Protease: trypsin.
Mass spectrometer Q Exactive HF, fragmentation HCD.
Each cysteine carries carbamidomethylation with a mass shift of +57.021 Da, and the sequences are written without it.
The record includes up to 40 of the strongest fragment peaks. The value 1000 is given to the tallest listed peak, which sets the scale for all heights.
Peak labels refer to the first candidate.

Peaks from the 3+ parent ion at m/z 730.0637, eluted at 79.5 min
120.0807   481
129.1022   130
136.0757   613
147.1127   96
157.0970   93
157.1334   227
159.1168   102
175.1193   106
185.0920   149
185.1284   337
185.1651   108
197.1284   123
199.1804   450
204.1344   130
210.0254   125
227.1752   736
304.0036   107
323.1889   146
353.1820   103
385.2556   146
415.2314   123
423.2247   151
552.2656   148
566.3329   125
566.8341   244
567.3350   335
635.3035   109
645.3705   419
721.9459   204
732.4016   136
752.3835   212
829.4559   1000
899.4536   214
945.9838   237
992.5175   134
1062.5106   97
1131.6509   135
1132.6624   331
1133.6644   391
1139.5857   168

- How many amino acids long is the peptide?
  Residues: 19.

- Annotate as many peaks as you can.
  175.1193 [y1 +R]; 385.2556 [y3 +PI]; 645.3705 [y5 +PY]; 323.1889 [y5 2+]; 732.4016 [y6 +S]; 829.4559 [y7 +P]; 415.2314 [y7 2+]; 992.5175 [y8 +Y]; 1139.5857 [y9 +F]; 945.9838 [y16 2+]; 185.1284 [b2 +AL]; 157.1334 [a2]; 157.0970 [PS-CO internal]; 185.0920 [PS internal]; 197.1284 [PV internal]; 199.1804 [LI-CO internal]; 227.1752 [LI internal]; 423.2247 [PPVE internal]; 552.2656 [PPVEE internal]; 120.0807 [imm. F]; 136.0757 [imm. Y]

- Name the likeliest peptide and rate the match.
  ALIPPVEETVFYPSPYPIR, 99%